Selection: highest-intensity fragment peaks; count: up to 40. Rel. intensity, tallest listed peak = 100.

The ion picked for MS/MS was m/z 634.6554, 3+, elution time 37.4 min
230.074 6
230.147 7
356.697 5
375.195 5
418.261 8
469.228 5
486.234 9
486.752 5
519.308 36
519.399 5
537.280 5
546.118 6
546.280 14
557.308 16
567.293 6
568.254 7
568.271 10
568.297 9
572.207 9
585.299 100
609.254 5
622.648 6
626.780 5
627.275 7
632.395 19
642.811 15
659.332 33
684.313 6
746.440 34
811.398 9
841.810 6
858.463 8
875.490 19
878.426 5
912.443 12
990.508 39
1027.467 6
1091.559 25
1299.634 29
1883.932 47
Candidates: {"KQDNVPETDENITGLTK": "99%"}
Modifications: none | Calculated mass: 1900.9378 Da | Explained intensity: 77%
Labelled peaks:
y4 418.261
y5 519.308
y6 632.395
y7 746.440
y8 875.490
y9 990.508
y10 1091.559
y10++ 546.280
y12++ 659.332
b4 486.234
b5 585.299
b7 811.398
b8 912.443
b9 1027.467
b16++ 878.426
y2-H2O 230.147
y8-NH3 858.463
y9-H2O++ 486.752
y10-H2O++ 537.280
y12-H2O 1299.634
b5-H2O 567.293
b5-NH3 568.271
b11-H2O++ 626.780
b11-NH3++ 627.275
a5 557.308

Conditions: Sample: Flavobacterium johnsoniae. Recorded for this sample: medium: CYE medium. The proteins were cleaved with trypsin. The instrument in this experiment was timsTOF Pro.